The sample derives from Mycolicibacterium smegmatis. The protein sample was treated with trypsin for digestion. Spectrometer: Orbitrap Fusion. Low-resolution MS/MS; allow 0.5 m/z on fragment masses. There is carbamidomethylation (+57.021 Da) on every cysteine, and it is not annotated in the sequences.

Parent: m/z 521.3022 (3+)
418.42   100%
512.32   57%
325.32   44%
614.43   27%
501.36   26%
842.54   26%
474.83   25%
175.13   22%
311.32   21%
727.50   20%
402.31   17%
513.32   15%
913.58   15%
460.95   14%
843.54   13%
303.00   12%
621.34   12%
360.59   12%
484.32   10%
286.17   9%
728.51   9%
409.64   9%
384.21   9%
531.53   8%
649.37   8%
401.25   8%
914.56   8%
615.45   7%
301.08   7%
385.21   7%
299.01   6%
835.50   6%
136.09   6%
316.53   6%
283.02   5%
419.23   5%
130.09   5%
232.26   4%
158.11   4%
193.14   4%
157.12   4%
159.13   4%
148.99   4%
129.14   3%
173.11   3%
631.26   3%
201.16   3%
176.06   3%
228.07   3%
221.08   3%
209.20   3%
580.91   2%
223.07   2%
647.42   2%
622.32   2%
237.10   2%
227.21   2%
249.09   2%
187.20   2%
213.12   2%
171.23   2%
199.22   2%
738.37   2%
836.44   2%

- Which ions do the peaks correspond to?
  y1 +R 175.13
y3^2+ +PT 187.20
y7 842.54
y8 +A 913.58
b5 649.37
b5^2+ 325.32
b6^2+ +A 360.59
b8^2+ +EA 460.95
y1-H2O 157.12
y1-NH3 158.11
a5 621.34
y7 isotope 843.54
y8 isotope 914.56

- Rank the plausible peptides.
  HIERIAEARIPTR
Probability: 90%

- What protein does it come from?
  Riboflavin biosynthesis protein RibBA (ribAB, I7GAE8), residues 208 to 220.

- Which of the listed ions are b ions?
  b5, b6 and b8.

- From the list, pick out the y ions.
  y1, y3, y7 and y8.